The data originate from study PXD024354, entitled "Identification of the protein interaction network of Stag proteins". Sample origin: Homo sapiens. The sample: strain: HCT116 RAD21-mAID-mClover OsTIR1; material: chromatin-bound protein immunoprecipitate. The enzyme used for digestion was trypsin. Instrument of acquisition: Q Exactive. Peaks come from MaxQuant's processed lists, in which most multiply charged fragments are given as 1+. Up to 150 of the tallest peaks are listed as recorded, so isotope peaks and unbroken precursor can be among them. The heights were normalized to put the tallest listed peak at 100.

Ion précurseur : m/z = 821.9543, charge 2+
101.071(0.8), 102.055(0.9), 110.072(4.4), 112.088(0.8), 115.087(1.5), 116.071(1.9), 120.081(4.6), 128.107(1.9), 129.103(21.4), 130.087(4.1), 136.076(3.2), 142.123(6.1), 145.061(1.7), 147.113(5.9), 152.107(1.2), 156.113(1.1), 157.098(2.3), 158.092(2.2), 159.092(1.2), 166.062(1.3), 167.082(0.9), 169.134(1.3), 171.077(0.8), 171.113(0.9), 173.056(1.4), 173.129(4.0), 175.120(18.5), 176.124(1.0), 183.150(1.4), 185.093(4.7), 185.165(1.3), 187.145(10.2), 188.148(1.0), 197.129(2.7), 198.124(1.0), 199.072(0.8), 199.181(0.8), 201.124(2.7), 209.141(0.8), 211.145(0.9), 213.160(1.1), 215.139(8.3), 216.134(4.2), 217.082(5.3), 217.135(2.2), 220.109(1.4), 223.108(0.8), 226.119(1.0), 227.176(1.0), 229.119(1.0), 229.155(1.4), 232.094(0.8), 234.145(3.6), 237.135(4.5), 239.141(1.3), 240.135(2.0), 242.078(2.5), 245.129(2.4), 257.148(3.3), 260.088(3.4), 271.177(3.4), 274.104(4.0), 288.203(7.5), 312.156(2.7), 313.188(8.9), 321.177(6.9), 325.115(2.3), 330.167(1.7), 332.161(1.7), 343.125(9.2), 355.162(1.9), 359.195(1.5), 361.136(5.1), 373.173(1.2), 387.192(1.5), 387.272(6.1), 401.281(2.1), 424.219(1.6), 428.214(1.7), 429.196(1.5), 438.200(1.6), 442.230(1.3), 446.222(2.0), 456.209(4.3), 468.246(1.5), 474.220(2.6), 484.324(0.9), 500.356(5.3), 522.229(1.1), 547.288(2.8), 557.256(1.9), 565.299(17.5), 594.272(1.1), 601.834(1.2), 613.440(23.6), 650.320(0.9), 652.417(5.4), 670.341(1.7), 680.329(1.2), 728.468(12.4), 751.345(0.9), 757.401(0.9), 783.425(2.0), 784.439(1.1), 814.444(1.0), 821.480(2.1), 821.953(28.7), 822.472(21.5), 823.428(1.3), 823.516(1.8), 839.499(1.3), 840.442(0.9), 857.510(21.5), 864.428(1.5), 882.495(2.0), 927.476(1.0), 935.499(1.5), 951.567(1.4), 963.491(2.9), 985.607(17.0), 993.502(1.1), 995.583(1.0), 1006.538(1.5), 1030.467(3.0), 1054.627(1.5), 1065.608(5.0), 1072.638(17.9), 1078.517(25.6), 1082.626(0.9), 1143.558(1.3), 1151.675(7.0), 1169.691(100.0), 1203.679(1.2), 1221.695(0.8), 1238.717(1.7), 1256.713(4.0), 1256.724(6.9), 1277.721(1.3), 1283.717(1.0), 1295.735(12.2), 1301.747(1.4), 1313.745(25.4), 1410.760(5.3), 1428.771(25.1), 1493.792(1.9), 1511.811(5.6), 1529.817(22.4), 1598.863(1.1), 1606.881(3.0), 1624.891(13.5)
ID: ITDGSPSKEDLLVLR (99%)
Formula: C71H123N19O25; Error: +0.2 ppm; Bond coverage: 14 of 14; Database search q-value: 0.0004; Protein: Cohesin subunit SA-1 (STAG1, Q8WVM7); Protein positions: 752-766; Order not fixed by the main ion series: none
Peak labels:
- y10, 1169.691
- p++, 821.953
- y12, 1313.745
- y13, 1428.771
- y5, 613.440
- y14, 1529.817
- y7, 857.510
- y1, 175.120
- y9, 1072.638
- y8, 985.607
- y6, 728.468
- y12-H2O, 1295.735
- a2, 187.145
- int PSK, 313.188
- b2, 215.139
- y2, 288.203
- y10-H2O, 1151.675
- y11, 1256.724
- y3, 387.272
- y14-H2O, 1511.811
- int TD, 217.082
- y13-H2O, 1410.760
- y4, 500.356
- int TDGS, 361.136
- int SP, 185.093
- b5-H2O, 456.209
- int SK, 216.134
- int TDG, 274.104
- y2-NH3, 271.177
- int DGS, 260.088
- b10, 1030.467
- b3-H2O, 312.156
- int DL-CO, 201.124
- b2-H2O, 197.129
- b5, 474.220
- int DGS-H2O, 242.078
- int SP-CO, 157.098
- y1-NH3, 158.092
- a5, 446.222
- int PSKED, 557.256
- int KED-H2O, 355.162
- b3, 330.167
- y11-H2O, 1238.717
- int PSKEDL, 670.341
- int GS, 145.061
- a4, 359.195
- b4, 387.192
- y9-H2O, 1054.627
- int DG, 173.056
- int PSKE, 442.230
- int LV-CO, 185.165
- y7-H2O, 839.499
- b11, 1143.558
- int KED, 373.173
- int LV, 213.160
- y1 13C, 176.124
- int DL, 229.119
- int SK-H2O, 198.124
- a2 13C, 188.148
- int LL, 227.176
- int SP-H2O, 167.082
- immonium E, 102.055
- int LL-CO, 199.181
- int TD-H2O, 199.072
- immonium R-NH3, 112.088